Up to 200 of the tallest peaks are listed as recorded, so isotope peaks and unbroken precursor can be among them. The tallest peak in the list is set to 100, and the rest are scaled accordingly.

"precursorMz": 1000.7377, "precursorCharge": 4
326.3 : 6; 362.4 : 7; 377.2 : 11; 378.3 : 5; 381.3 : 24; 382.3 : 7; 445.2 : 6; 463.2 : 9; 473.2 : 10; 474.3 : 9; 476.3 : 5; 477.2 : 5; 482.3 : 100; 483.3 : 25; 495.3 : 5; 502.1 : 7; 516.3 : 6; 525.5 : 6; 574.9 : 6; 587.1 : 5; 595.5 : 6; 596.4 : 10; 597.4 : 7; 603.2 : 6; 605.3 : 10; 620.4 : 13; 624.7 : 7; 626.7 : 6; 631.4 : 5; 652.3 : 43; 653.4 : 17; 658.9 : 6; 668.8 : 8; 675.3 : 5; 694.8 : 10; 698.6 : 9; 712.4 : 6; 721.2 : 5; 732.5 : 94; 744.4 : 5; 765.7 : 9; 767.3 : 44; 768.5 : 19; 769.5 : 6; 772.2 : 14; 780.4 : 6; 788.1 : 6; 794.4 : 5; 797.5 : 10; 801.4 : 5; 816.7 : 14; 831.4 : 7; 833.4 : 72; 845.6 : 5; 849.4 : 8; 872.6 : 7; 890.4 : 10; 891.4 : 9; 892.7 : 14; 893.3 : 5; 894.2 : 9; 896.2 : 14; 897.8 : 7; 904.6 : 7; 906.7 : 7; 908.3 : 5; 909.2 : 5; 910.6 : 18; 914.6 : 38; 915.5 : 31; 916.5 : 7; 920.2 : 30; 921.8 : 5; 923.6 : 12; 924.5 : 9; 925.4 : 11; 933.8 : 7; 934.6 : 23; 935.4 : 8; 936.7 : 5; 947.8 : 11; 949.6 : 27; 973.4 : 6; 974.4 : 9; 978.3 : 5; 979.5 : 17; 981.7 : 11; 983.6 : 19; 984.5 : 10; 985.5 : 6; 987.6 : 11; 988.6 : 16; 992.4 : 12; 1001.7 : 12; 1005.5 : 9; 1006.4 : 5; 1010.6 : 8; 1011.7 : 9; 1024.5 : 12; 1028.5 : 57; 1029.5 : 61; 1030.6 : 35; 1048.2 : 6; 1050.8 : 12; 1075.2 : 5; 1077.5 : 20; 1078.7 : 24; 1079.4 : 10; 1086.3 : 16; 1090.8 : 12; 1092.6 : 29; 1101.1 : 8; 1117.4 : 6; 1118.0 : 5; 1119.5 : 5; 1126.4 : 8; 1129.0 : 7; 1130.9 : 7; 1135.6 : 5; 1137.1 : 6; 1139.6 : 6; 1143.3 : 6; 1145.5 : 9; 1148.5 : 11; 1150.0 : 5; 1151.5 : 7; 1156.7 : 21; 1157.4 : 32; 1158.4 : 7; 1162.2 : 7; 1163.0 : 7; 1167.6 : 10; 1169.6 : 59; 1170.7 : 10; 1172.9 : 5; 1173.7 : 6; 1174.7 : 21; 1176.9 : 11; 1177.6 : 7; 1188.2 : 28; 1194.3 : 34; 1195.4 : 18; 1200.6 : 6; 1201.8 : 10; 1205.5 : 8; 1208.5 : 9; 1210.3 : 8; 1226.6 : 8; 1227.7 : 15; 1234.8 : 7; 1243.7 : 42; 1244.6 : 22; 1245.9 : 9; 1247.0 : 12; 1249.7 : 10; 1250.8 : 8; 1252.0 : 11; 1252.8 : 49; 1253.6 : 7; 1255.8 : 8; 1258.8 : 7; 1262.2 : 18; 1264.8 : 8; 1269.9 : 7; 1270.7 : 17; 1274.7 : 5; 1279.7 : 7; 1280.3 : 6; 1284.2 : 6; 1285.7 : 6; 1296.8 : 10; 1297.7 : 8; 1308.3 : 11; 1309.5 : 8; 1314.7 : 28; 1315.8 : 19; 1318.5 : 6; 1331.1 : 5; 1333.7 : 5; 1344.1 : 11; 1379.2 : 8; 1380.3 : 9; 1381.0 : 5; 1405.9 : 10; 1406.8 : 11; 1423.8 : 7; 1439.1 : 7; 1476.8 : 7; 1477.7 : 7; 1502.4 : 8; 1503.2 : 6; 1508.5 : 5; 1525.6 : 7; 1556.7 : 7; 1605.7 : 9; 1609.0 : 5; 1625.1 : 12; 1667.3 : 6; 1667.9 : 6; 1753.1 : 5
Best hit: KAWAYTADQLSTTHPISADITDLDAASQNFDGITYAK - very high
Chemical formula: C177H267N45O61
Monoisotopic mass: 3998.9174 Da
Error: +1.1 ppm
Bonds covered: 14 of 36
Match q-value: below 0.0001
Measured neutral mass: 3998.922 Da
Order not fixed by the main ion series: K1-Y5, T6-I20, T21-D22, L23-D24, Y35-K37
Annotation:
- 381.3: y3
- 482.3: y4
- 595.5: y5
- 652.3: y6
- 767.3: y7
- 914.6: y8
- 1028.5: y9
- 1156.7: y10
- 1243.7: y11
- 1314.7: y12
- 620.4: b5
- 1086.3: b20++
- 1194.3: b22++
- 1308.3: b24++
- 1379.2: b26++
- 920.2: b26+++
- 1010.6: y9-H2O
- 1226.6: y11-NH3
- 1029.5: y19++ or b19++
- 382.3: y3 isotope
- 483.3: y4 isotope
- 653.4: y6 isotope
- 768.5: y7 isotope
- 1244.6: y11 isotope
- 1315.8: y12 isotope

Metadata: Material from Cutibacterium granulosum DSM 20700 was analysed. Enzyme used for proteolysis: trypsin. Setup: Orbitrap Fusion Lumos, CID. Low-resolution MS/MS; allow 0.5 m/z on fragment masses.